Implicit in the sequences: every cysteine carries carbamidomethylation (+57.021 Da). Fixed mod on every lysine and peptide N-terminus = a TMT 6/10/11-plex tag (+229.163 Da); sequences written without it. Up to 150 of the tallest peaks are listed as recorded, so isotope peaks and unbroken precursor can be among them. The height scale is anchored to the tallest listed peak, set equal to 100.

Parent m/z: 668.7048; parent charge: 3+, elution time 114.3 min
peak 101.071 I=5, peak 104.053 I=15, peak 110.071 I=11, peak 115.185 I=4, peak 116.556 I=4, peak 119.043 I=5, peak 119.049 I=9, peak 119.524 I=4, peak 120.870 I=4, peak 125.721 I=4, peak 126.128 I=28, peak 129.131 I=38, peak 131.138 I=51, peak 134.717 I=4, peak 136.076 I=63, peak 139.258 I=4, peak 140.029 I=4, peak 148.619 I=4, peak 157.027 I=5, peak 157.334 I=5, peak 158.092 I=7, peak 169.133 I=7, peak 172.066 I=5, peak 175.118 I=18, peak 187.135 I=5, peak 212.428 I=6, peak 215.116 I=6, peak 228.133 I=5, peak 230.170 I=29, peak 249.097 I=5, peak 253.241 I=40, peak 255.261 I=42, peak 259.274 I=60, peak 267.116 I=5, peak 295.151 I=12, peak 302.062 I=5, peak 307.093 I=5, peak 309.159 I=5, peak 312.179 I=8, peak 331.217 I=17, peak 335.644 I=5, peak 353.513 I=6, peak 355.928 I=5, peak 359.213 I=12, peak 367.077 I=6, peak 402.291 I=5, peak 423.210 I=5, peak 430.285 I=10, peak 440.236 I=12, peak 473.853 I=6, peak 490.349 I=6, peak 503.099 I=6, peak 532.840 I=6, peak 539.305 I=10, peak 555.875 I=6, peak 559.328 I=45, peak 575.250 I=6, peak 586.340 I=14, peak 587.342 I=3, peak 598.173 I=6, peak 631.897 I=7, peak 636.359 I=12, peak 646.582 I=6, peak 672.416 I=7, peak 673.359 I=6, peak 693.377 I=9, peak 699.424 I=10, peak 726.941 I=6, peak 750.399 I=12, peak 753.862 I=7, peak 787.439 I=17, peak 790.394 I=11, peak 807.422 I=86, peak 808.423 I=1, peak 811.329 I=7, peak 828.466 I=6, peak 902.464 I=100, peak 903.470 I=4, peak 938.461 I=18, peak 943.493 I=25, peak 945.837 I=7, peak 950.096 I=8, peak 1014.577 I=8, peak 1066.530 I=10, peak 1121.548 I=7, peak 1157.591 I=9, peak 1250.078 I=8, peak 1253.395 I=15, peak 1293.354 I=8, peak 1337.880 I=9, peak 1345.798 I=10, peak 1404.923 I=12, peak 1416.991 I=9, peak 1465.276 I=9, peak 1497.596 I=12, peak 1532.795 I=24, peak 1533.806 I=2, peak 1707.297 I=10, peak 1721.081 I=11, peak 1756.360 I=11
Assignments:
175.118 → y1
359.213 → b1
586.340 → b4
699.424 → b5
828.466 → b6
943.493 → b7
1157.591 → b9
158.092 → y1-NH3
331.217 → a1
230.170 → intact tag
126.128 → reporter ion
129.131 → reporter ion
131.138 → reporter ion
587.342 → b4 isotope
Possible peptides: {"EIGGLEDVDDTVKR": 0.90}
PTMs: only the fixed ones | Calculated monoisotopic mass: 2003.0941 Da | Precursor error: -0.8 ppm | Matched intensity: 21% | Backbone bonds with an ion: 7 of 13 | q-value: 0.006 | From protein: Small ribosomal subunit protein uS15m (MGAL_10B069876, A0A8B6ESK3) | Taxon: Mytilus galloprovincialis | Measured neutral mass: 2003.093 Da | Stretches of unproven order: I2-G4, V8-D9, D10-K13
Further peaks fit a co-eluting peptide: TVELDDYMGGGPVQHR (3+, m/z 668.33): y2 312.179, b2 430.285, y3 440.236, y4 539.305, b3 559.328, y5 636.359, b4 672.416, y6 693.377, y7 750.399, b5 787.439, y8 807.422, b6 902.464, y9 938.461

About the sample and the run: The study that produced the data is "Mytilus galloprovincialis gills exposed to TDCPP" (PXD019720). Sample origin: Mytilus galloprovincialis. Conditions of this sample: run type: fraction series; material: gills; mixed conditions: control, solvent control (acetone) and TDCPP 10 µg/L at 7 and 28 days; extract: high pH reversed-phase peptide fraction; fraction: fraction 2. Cleavage enzyme: trypsin. The data come from LTQ Orbitrap Elite.